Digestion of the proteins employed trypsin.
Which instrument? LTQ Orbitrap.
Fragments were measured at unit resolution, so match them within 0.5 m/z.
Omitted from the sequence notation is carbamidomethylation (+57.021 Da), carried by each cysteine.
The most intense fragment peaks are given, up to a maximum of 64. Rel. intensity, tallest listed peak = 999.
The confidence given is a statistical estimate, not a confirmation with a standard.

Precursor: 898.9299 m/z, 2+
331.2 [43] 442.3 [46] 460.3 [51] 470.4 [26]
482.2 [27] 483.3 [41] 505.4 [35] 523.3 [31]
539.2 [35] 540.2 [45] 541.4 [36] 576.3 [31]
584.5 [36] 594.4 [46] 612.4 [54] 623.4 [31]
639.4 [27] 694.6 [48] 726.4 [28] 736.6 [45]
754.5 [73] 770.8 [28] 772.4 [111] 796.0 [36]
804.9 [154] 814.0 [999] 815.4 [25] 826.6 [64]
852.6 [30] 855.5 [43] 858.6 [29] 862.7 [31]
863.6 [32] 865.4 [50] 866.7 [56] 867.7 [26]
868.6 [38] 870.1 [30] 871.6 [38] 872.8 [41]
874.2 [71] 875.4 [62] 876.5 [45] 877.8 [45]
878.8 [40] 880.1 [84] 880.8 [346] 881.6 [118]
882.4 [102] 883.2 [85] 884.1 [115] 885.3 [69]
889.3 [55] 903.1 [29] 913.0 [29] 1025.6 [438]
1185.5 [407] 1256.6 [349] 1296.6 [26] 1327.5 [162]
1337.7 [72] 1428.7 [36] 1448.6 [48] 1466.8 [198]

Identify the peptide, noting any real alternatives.
#1 GLPTTAACPSFAYEPSK 99%

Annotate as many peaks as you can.
814.0: y15++
1025.6: y9+
1185.5: y10+
1256.6: y11+
1466.8: b14+
1327.5: y12+
804.9: y15-H2O++
772.4: b8+
1337.7: b13+
612.4: b7+
460.3: y4+
1448.6: b14-H2O+
594.4: b7-H2O+
331.2: y3+
1428.7: y13+
623.4: y5+
523.3: b6-H2O+
470.4: b5+

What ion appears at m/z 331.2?
m/z: 331.2 | Ion: y3+ | Description: the last 3 residues (PSK), charge 1+

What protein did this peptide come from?
Urea amidolyase (DUR1,2, P32528), residues 94 to 110.